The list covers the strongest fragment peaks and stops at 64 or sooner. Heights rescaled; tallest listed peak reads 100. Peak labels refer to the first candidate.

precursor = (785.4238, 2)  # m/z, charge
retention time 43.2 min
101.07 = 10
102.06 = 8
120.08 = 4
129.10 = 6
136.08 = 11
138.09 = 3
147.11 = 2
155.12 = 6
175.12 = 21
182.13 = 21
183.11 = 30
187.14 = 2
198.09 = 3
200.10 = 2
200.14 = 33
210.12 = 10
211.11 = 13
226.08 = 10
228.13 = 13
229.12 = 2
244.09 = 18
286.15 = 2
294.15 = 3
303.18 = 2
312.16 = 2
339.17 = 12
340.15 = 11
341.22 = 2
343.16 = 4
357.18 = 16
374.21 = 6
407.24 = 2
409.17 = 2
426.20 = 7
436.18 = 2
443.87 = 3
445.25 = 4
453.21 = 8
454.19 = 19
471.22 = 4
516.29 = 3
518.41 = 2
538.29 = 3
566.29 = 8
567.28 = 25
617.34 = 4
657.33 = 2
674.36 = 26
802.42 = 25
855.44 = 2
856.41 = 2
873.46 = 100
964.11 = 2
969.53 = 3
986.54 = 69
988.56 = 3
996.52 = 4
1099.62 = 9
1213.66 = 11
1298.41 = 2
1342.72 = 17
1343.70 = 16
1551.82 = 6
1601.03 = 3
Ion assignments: {"y1": 175.12, "y2": 303.18, "y3": 374.21, "y4": 445.25, "y5": 516.29, "y6": 617.34, "y7": 674.36, "y8": 802.42, "y9": 873.46, "y10": 986.54, "y11": 1099.62, "y12": 1213.66, "y13": 1342.72, "b2": 228.13, "b3": 357.18, "b4": 471.22, "y2-NH3": 286.15, "y7-NH3": 657.33, "y9-H2O": 855.44, "b2-H2O": 210.12, "b2-NH3": 211.11, "b3-H2O": 339.17, "b3-NH3": 340.15, "b4-H2O": 453.21, "b4-NH3": 454.19, "b5-H2O": 566.29, "b5-NH3": 567.28, "a1": 101.07, "a2": 200.14, "internal-AQ": 200.10, "internal-EN-H2O": 226.08, "internal-VE": 229.12, "internal-EN": 244.09, "internal-NLI": 341.22, "internal-VEN": 343.16, "Imm-E": 102.06}
Top hit: QVENLIAQGTAAAQR 0.99
Modified residues: none | Elemental formula: C65H112N22O23 | Calculated monoisotopic mass: 1568.8271 Da | Bond coverage: 13 of 14 | Source protein: Uncharacterized protein (HMPREF9195_01049, A0AA87TF90) | Location: 40-54 | Precursor neutral mass: 1568.833 Da

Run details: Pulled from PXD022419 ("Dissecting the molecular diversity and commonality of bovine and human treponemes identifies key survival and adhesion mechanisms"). The sample: material: cell pellet. Digestion: trypsin. MS/MS acquired on Q Exactive.